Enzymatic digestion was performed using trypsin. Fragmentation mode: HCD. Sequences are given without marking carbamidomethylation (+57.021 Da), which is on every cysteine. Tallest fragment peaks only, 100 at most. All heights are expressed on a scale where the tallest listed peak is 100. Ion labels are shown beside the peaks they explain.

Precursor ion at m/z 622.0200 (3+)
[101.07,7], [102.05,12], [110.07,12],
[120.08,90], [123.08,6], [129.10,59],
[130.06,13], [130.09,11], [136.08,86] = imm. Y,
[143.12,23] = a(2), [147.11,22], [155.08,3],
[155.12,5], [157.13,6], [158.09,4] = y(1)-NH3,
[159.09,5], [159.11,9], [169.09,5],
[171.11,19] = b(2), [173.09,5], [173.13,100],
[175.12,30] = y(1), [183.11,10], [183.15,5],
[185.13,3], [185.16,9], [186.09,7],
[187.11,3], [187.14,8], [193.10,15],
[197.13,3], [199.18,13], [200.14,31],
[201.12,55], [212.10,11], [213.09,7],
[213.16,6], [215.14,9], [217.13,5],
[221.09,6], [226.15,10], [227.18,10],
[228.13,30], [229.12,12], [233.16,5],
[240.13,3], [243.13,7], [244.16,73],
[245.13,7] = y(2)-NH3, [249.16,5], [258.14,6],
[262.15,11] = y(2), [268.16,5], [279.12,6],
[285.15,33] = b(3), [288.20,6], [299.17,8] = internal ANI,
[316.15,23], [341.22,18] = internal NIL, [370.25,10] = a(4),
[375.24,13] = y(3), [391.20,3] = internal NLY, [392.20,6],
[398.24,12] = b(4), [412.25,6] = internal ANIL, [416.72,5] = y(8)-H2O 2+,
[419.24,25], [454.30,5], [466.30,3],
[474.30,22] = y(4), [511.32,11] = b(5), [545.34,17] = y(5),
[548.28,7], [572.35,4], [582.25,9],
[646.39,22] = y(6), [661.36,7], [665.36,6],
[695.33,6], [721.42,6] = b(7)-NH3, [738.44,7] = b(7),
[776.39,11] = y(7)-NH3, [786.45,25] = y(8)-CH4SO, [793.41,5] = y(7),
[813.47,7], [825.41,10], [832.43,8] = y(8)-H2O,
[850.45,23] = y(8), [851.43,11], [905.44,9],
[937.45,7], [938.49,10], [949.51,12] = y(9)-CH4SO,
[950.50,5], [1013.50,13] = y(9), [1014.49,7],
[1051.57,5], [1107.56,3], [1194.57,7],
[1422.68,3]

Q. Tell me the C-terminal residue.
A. That is arginine (R).

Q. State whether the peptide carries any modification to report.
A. Yes, the peptide carries oxidation on M11.

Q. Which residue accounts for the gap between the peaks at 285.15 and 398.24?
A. Between the peaks lies a gap of 113.09, matching leucine or isoleucine (L/I), for which the residue mass is 113.08.

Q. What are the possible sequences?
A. VANILINLYGM(+15.99)TAVLSR
Confidence in the match: 0.99

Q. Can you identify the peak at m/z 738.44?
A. The peak at m/z 738.44 comes from b(7), that is, the first 7 residues (VANILIN), charge 1+.

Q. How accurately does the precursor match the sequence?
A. The m/z calculates to 622.0169, so the error is +5.0 ppm.

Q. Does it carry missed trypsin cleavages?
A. No missed cleavages.

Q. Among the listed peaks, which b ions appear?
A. b2, b3, b4, b5 and b7.